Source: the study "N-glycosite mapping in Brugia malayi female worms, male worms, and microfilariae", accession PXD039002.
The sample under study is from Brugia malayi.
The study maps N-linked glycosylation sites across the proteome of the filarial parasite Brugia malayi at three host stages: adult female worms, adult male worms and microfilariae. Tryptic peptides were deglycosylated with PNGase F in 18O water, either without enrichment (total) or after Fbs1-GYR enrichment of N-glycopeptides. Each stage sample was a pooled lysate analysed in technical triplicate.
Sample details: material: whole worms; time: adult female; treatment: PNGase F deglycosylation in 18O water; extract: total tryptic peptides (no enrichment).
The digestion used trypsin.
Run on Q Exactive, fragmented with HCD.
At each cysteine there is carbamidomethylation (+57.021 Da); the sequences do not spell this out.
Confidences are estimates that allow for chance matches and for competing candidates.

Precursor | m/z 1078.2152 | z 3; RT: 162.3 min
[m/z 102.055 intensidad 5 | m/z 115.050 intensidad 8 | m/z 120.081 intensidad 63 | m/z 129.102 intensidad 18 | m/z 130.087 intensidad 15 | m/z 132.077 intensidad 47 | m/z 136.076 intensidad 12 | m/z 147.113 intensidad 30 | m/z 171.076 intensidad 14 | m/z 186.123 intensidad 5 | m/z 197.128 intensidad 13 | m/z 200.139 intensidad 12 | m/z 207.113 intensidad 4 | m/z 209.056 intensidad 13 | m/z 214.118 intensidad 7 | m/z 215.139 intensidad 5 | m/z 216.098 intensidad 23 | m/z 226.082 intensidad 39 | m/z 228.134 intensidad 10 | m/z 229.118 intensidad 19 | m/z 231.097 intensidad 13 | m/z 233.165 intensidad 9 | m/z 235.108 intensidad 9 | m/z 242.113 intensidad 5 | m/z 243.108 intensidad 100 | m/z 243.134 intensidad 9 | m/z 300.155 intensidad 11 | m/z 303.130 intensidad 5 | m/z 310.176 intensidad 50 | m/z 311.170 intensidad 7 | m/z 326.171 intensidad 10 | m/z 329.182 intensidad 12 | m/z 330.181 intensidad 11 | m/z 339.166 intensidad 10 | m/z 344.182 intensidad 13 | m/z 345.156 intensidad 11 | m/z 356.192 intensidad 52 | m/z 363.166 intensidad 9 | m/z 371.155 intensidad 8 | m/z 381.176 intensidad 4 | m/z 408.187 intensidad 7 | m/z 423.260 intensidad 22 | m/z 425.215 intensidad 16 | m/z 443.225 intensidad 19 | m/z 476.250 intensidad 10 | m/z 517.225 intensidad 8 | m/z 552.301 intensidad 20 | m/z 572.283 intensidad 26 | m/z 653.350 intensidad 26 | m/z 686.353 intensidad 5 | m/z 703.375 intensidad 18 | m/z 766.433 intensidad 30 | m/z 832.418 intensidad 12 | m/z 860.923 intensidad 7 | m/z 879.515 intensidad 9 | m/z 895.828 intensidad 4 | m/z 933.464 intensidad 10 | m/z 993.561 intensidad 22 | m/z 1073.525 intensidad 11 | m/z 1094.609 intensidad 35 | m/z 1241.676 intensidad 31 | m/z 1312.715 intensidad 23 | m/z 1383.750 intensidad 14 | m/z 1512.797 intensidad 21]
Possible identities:
1. NQLSFIETSALDSTNVEAAFTNILTEIYK (confidence 0.99)
Modifications: none; Molecular formula: C144H226N34O50; Matched intensity: 87%; Bond coverage: 19 of 28; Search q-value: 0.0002; Precursor neutral mass: 3231.624 Da; Stretches of unproven order: N1-Q2, F5-I6, S9-V16
Annotation:
b2 243.108
imm(F) 120.081
b3 356.192
y2 310.176
b2-NH3 226.082
y9 1094.609
y10 1241.676
y6 766.433
y1 147.113
y5 653.350
b5-H2O 572.283
int TN 216.098
y11 1312.715
y8 993.561
y3 423.260
y13 1512.797
y4 552.301
b4 443.225
int LD 229.118
y1-H2O 129.102
b6 703.375
b4-H2O 425.215
y1-NH3 130.087
y12 1383.750
int ET 231.097
int IET 344.182
int LT-H2O 197.128
int QLS 329.182
b7 832.418
imm(Y) 136.076
int NI-CO 200.139
b10-H2O 1073.525
int ALD 300.155
int FTN-H2O 345.156
int IET-H2O 326.171
b8 933.464
int QLSF 476.250
b3-NH3 339.166
int NI 228.134
int FTN 363.166
y7 879.515
int IE 243.134
int SF 235.108
int QLS-H2O 311.170
int NV 214.118
int LT 215.139
int STN 303.130
b6-NH3 686.353
imm(E) 102.055
int NV-CO 186.123
int SF-CO 207.113